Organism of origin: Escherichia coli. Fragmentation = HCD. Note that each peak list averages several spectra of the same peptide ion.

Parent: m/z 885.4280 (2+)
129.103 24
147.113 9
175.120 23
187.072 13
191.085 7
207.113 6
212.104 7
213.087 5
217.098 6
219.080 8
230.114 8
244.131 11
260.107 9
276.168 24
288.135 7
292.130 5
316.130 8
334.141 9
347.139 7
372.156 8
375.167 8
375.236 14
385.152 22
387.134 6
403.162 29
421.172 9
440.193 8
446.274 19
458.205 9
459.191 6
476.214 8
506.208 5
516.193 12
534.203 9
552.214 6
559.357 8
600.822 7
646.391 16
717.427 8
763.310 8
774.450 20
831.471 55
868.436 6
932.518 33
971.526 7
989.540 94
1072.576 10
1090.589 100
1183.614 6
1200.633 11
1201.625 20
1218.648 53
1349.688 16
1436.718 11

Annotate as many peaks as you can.
* 175.120 = y1 +R
* 276.168 = y2 +T
* 375.236 = y3 +V
* 446.274 = y4 +A
* 559.357 = y5 +L
* 646.391 = y6 +S
* 717.427 = y7 +A
* 774.450 = y8 +G
* 831.471 = y9 +G
* 932.518 = y10 +T
* 989.540 = y11 +G
* 1090.589 = y12 +T
* 1218.648 = y13 +Q
* 1349.688 = y14 +M
* 1436.718 = y15 +S
* 187.072 = b2 +EG
* 334.141 = b3 +F
* 421.172 = b4 +S
* 552.214 = b5 +M
* 971.526 = y11-H2O
* 1072.576 = y12-H2O
* 1200.633 = y13-H2O
* 1201.625 = y13-NH3
* 600.822 = y13-H2O++
* 316.130 = b3-H2O
* 403.162 = b4-H2O
* 534.203 = b5-H2O
* 763.310 = b7-H2O
* 191.085 = int. SM-CO
* 212.104 = int. QT-H2O
* 219.080 = int. SM
* 230.114 = int. QT
* 260.107 = int. MQ
* 292.130 = int. GFS
* 347.139 = int. SMQ

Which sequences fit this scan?
EGFSMQTGTGGASLAVTR
ID confidence: 99%